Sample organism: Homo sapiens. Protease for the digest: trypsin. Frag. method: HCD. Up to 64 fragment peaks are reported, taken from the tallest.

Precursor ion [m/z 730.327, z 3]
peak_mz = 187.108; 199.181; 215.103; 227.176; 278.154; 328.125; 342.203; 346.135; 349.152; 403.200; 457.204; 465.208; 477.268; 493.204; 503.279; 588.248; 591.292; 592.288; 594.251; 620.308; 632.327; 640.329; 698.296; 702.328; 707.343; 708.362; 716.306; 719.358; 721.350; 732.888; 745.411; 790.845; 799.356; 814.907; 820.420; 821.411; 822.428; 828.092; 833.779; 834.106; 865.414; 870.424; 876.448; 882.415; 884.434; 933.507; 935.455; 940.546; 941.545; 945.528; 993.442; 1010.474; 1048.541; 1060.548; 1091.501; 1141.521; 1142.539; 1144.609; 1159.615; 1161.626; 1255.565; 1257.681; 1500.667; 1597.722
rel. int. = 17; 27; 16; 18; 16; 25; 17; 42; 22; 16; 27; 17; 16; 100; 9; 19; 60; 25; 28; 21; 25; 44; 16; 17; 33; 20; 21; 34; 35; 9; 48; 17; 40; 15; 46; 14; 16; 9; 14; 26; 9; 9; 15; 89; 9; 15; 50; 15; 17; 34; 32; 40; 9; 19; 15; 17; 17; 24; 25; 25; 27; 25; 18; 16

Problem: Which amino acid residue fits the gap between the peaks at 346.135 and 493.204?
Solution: gap=147.069; residue=phenylalanine (F); residue mass=147.068

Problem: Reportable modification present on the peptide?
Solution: Yes. Modification list: carbamylation on the N-terminus.

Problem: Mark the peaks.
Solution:
y2 278.154
y5 591.292
y6 719.358
y7 882.415
y8 1010.474
y9 1141.521
y10 1255.565
y13 1500.667
y14 1597.722
y14^2 799.356
b3 346.135
b4 493.204
y6-NH3 702.328
y8-NH3 993.442
y14-NH3^2 790.845
b3-H2O 328.125
a4 465.208
int SNF 349.152
int PSSAN 457.204
int PSSANM 588.248

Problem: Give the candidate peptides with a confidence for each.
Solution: [Carbamyl]-TSNFVPSSANMQYQGQQMK - fairly confident